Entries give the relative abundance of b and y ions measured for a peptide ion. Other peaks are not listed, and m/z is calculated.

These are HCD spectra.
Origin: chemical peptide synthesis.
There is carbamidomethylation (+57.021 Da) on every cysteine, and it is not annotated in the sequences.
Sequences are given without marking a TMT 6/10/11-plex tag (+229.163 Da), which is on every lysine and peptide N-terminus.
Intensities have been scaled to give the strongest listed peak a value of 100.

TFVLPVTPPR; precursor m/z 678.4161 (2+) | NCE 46
{175.119, 40} <y1>
{272.172, 12} <y2>
{331.218, 51} <b1>
{369.224, 39} <y3>
{470.272, 10} <y4>
{478.286, 86} <b2>
{569.341, 2} <y5>
{577.355, 100} <b3>
{666.393, 23} <y6>
{690.439, 72} <b4>
{779.477, 8} <y7>
{787.492, 4} <b5>
{878.546, 4} <y8>
{886.560, 4} <b6>
{1025.614, 6} <y9>

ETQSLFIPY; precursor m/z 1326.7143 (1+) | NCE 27
{359.213, 1} <b1>
{460.260, 1} <b2>
{588.319, 3} <b3>
{675.351, 5} <b4>
{788.435, 14} <b5>
{935.504, 55} <b6>
{1048.588, 100} <b7>
{1145.640, 1} <b8>

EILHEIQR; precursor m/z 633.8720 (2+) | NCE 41
{175.119, 52} <y1>
{303.178, 9} <y2>
{341.685, 3} <y5 2+>
{359.213, 65} <b1>
{361.724, 51} <b4 2+>
{416.262, 27} <y3>
{426.245, 61} <b5 2+>
{472.297, 49} <b2>
{482.787, 8} <b6 2+>
{545.304, 9} <y4>
{546.816, 5} <b7 2+>
{585.381, 100} <b3>
{682.363, 19} <y5>
{722.440, 25} <b4>
{795.447, 21} <y6>
{851.482, 29} <b5>
{908.531, 29} <y7>
{964.567, 3} <b6>

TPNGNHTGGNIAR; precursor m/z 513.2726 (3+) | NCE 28
{175.119, 18} <y1>
{246.156, 3} <y2>
{331.218, 17} <b1>
{344.690, 1} <y7 2+>
{359.240, 2} <y3>
{413.220, 33} <y8 2+>
{425.722, 56} <b6 2+>
{470.241, 3} <y9 2+>
{473.283, 2} <y4>
{476.246, 44} <b7 2+>
{498.752, 3} <y10 2+>
{504.757, 5} <b8 2+>
{530.305, 9} <y5>
{533.267, 2} <b9 2+>
{542.314, 7} <b3>
{587.326, 100} <y6>
{590.289, 15} <b10 2+>
{599.335, 14} <b4>
{604.300, 12} <y12 2+>
{646.831, 10} <b11 2+>
{682.349, 10} <b12 2+>
{688.374, 89} <y7>
{713.378, 64} <b5>
{825.433, 6} <y8>
{850.437, 1} <b6>

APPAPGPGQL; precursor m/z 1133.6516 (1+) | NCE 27
{301.207, 5} <b1>
{398.260, 3} <b2>
{414.235, 1} <y4>
{566.350, 21} <b4>
{568.309, 23} <y6>
{639.346, 4} <y7>
{720.424, 3} <b6>
{736.399, 3} <y8>
{833.452, 100} <y9>
{1002.557, 4} <b9>